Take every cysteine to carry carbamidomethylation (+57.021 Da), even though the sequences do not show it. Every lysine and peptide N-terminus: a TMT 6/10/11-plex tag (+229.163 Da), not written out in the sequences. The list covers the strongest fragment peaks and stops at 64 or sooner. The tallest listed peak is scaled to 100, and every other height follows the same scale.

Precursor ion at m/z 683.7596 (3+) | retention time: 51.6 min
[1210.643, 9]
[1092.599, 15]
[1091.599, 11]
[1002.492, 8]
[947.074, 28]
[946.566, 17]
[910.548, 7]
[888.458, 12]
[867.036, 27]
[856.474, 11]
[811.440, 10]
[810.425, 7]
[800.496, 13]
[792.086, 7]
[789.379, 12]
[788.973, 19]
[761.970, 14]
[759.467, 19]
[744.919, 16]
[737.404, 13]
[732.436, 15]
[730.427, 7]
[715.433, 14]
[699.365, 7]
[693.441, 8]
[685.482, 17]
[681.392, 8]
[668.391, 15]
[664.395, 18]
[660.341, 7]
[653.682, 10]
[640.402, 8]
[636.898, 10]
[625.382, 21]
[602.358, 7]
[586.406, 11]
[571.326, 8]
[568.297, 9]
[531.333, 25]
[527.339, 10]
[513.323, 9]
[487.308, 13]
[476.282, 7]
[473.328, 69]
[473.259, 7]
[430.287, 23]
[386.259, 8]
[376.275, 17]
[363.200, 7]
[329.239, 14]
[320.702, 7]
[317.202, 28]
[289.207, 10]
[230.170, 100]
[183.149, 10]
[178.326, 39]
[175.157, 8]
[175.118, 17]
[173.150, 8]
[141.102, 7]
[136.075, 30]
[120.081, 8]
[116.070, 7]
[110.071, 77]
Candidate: SPLHIKDDVLPK
Reliability: 99%
Could also be: -
PTMs: only the fixed ones; Molecular formula: C86[13C]12H164N19[15N]3O24; Calculated mass: 2048.2602 Da; Precursor error: -1.6 ppm; Matched intensity: 48%; Backbone bonds with an ion: 9 of 11; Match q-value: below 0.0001; Measured neutral mass: 2048.257 Da; Stretches of unproven order: P2-L3, K6-D7
Labelled peaks: imm H = 110.071, intact tag = 230.170, a1 = 289.207, b1 = 317.202, y1 = 376.275, a2 = 386.259, y2 = 473.328, b3 = 527.339, y3 = 586.406, b7 2+ = 625.382, y7 2+ = 636.898, b4 = 664.395, y4 = 685.482, y8 2+ = 693.441, b9 2+ = 732.436, b5-H2O = 759.467, y9 2+ = 761.970, b10 2+ = 788.973, y11 2+ = 867.036

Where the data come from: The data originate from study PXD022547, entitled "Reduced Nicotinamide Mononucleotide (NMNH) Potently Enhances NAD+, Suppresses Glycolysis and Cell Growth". Biological source: Homo sapiens. Conditions of this sample: material: cultured cells. Proteins were digested with trypsin. Instrument: Orbitrap Fusion Lumos (fragmentation by HCD).